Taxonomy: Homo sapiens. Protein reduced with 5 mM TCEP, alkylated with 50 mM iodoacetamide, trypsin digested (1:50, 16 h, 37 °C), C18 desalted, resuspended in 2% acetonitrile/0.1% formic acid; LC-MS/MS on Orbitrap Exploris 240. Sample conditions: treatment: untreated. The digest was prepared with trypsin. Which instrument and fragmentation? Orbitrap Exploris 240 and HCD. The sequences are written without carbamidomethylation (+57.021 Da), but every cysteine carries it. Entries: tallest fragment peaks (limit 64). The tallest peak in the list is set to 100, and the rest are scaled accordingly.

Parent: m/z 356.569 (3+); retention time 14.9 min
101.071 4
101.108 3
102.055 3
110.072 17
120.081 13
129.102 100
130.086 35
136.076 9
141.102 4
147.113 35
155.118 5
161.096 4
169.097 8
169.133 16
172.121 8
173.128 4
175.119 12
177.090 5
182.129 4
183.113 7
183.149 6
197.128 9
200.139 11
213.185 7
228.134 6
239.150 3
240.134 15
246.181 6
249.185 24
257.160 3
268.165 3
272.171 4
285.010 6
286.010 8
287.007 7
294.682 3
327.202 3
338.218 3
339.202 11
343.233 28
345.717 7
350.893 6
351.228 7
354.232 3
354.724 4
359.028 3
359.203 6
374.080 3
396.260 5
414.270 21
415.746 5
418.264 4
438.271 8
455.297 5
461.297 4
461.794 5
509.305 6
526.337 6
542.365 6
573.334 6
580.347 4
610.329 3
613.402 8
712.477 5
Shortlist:
  KQVVAKAPVK (secure)
Modified residues: none | Monoisotopic mass: 1066.6863 Da | Explained intensity: 71% | Bonds covered: 8 of 9 | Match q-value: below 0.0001 | Protein: Nucleolar and coiled-body phosphoprotein 1 (NOLC1, Q14978) | Location: 246-255 | Species: Homo sapiens | Observed mass: 1066.685 Da | Residues whose order the peaks leave open: K1-Q2
Peak labels: 101.071 = immonium Q; 101.108 = a1; 120.081 = b2-H2O 2+; 129.102 = y1-H2O; 130.086 = y1-NH3; 141.102 = int. AP-CO; 147.113 = y1; 169.097 = int. AP; 169.133 = int. PV-CO; 172.121 = y3 2+; 197.128 = int. PV; 200.139 = int. AK; 228.134 = int. QV; 239.150 = b2-H2O; 240.134 = b2-NH3; 246.181 = y2; 257.160 = b2; 268.165 = int. APV; 327.202 = int. QVV; 338.218 = b3-H2O; 339.202 = b3-NH3; 343.233 = y3; 350.893 = parent-NH3 3+; 351.228 = parent-NH3 3+ M+1; 354.232 = b7-H2O 2+; 354.724 = b7-NH3 2+; 396.260 = y4-H2O; 414.270 = y4; 438.271 = b4-NH3; 455.297 = b4; 461.297 = b9 2+; 461.794 = y9-NH3 2+; 509.305 = b5-NH3; 526.337 = b5; 542.365 = y5; 613.402 = y6; 712.477 = y7